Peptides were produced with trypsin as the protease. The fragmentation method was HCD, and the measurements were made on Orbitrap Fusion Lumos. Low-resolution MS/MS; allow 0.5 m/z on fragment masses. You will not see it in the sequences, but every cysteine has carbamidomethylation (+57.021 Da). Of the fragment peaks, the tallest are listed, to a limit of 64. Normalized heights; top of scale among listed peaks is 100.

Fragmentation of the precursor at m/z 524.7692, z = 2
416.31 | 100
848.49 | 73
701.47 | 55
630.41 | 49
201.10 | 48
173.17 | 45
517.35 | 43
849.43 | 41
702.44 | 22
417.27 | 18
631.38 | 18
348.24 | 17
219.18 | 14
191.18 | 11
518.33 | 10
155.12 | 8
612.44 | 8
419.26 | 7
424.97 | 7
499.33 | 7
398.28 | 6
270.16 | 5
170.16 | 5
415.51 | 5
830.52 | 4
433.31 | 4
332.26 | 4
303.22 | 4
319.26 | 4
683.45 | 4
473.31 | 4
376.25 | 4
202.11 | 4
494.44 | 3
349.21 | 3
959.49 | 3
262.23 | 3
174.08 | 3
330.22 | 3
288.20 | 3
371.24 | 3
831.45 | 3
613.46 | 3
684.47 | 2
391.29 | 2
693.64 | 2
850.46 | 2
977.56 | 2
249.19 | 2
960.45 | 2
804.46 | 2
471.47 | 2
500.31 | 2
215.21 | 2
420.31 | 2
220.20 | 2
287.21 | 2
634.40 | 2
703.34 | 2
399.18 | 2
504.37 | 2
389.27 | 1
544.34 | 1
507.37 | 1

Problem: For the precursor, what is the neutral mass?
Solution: First m/z − 1.00728, then × 2: 1047.524 Da.

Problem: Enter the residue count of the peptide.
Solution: Number of residues: 10.

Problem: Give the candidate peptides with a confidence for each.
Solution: AEFALTPGDK
Confidence in the match: 99%

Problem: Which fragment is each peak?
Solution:
| m/z | ion |
|---|---|
| 416.31 | y4 |
| 848.49 | y8 |
| 701.47 | y7 |
| 630.41 | y6 |
| 201.10 | b2 |
| 173.17 | a2 |
| 517.35 | y5 |
| 849.43 | y8 iso1 |
| 702.44 | y7 iso1 |
| 417.27 | y4 iso1 |
| 631.38 | y6 iso1 |
| 348.24 | b3 |
| 518.33 | y5 iso1 |
| 612.44 | y6-H2O |
| 419.26 | b4 |
| 424.97 | y8++ |
| 499.33 | y5-H2O |
| 398.28 | y4-H2O |
| 830.52 | y8-H2O |
| 319.26 | y3 |
| 683.45 | y7-H2O |
| 959.49 | y9-H2O |
| 262.23 | y2 |
| 330.22 | b3-H2O |
| 391.29 | a4 |
| 977.56 | y9 |
| 420.31 | b4 iso1 |

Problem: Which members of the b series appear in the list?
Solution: b2, b3 and b4.

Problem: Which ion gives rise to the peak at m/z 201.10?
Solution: The peak at m/z 201.10 is the ion b2, which here means the first 2 residues (AE), charge 1+.

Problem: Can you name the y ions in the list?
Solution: y2, y3, y4, y5, y6, y7, y8 and y9.

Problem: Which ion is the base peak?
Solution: The annotation at m/z 416.31 is y4, which stands for the last 4 residues (PGDK), charge 1+.